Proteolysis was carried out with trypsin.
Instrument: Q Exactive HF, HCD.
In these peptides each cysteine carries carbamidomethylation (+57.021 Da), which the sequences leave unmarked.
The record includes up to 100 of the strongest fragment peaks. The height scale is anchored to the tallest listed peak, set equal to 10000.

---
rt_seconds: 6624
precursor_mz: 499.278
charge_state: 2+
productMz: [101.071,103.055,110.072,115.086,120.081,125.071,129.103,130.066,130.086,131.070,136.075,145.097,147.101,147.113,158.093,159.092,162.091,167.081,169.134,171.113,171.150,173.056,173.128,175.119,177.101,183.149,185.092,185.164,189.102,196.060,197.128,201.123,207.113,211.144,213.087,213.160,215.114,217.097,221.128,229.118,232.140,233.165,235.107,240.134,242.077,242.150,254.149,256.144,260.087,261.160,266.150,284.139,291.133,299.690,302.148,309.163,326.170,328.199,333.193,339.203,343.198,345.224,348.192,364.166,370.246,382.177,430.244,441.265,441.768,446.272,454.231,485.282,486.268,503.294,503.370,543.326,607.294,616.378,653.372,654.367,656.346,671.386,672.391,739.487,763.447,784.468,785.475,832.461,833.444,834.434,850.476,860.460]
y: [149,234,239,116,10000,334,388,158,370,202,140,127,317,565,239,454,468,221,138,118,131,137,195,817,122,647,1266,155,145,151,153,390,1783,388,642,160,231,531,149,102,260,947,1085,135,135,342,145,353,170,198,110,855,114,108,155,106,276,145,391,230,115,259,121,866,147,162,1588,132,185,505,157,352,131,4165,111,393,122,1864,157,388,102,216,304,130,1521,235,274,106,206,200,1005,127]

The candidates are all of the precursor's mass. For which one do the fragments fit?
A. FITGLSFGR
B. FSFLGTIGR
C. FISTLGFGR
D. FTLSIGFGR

B = FSFLGTIGR. b and y ions that find a matching peak: 4 for A, 10 for B, 5 for C and 3 for D.

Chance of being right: 0.99
Annotation: 175.119 y1, 232.140 y2, 345.224 y3, 446.272 y4, 503.294 y5, 616.378 y6, 763.447 y7, 850.476 y8, 235.107 b2, 382.177 b3, 158.093 y1-NH3, 215.114 y2-NH3, 328.199 y3-NH3, 485.282 y5-H2O, 486.268 y5-NH3, 299.690 y6-H2O^2, 832.461 y8-H2O, 217.097 b2-H2O, 364.166 b3-H2O, 207.113 a2, 171.113 internal-LG, 233.165 internal-FL-CO, 261.160 internal-FL, 348.192 internal-SFL, 120.081 immonium F